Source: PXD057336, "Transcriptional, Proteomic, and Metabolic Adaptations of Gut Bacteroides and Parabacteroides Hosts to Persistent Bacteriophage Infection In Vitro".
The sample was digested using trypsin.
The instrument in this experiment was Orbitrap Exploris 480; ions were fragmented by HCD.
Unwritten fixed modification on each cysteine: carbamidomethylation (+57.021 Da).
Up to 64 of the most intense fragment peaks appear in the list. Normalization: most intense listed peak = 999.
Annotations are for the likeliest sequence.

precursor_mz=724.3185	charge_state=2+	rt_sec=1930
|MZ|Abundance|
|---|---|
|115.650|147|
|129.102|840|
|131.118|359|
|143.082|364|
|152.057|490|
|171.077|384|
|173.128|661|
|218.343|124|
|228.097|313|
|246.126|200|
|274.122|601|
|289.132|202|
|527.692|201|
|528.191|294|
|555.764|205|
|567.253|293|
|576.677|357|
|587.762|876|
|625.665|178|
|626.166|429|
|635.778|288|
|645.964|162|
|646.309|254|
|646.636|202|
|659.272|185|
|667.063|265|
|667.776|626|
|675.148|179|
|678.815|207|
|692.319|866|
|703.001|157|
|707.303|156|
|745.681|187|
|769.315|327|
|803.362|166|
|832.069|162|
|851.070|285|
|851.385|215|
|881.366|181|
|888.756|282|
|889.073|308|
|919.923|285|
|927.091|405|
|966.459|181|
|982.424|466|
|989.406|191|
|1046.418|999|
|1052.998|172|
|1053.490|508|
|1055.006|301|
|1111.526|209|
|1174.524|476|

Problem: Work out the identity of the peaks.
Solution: 567.253: y5 | 769.315: y7 | 989.406: y9 | 1046.418: y10 | 1174.524: y11 | 587.762: y11++ | 667.776: y12++ | 274.122: b2 | 982.424: y10-CH4SO | 555.764: y11-CH4SO++ | 635.778: y12-CH4SO++ | 659.272: y12-NH3++ | 246.126: a2 | 692.319: precursor-CH4SO++

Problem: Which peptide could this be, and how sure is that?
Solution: LCKGGYSDSM[+15.9949]SAR
Probability: 0.99
Lower-ranked matches: none in contention

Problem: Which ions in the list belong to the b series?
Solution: b2.